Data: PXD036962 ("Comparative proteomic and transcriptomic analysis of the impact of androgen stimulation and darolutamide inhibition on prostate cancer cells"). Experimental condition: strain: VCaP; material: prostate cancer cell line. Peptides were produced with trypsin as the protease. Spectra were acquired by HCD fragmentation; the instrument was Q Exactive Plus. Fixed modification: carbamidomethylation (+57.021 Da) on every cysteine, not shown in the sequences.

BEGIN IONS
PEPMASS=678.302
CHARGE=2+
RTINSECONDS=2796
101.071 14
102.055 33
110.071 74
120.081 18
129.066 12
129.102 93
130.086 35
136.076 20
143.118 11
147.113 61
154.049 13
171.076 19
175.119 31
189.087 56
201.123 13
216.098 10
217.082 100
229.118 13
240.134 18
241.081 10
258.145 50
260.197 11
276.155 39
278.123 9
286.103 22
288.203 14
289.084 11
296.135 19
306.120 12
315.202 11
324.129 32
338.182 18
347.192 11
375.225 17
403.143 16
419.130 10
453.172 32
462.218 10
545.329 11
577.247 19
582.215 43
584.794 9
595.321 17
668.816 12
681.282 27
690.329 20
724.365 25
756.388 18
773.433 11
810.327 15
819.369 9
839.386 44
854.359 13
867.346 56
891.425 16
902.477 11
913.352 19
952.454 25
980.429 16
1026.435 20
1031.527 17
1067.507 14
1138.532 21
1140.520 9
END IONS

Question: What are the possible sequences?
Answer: SEILDESEDYR
Confidence: confident

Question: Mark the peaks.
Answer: 175.12 y1 | 338.18 y2 | 913.35 y7 | 1026.44 y8 | 217.08 b2 | 189.09 a2 | 102.06 imm(E) | 136.08 imm(Y)